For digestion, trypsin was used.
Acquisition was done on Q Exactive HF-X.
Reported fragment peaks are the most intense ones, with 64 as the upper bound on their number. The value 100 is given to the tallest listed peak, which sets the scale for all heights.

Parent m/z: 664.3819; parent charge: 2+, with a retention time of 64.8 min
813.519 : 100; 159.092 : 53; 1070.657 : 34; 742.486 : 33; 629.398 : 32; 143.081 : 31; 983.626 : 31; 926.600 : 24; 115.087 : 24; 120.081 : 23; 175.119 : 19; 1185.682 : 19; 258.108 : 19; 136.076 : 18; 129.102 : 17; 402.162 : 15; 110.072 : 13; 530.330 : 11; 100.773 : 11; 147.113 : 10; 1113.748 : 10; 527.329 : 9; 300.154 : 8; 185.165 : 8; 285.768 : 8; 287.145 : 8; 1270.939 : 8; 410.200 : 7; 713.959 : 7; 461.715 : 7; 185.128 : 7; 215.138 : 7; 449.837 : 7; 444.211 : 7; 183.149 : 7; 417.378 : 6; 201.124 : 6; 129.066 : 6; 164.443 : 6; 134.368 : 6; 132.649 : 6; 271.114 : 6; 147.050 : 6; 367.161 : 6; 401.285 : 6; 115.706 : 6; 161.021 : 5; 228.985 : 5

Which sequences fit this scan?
{"AADSGIAIVELLR": "almost certain, 99%"}

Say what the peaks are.
813.519 [y7] | 1070.657 [y10] | 742.486 [y6] | 629.398 [y5] | 143.081 [b2] | 983.626 [y9] | 926.600 [y8] | 115.087 [a2] | 175.119 [y1] | 1185.682 [y11] | 258.108 [b3] | 402.162 [b5] | 530.330 [y4] | 185.128 [int IA] | 401.285 [y3]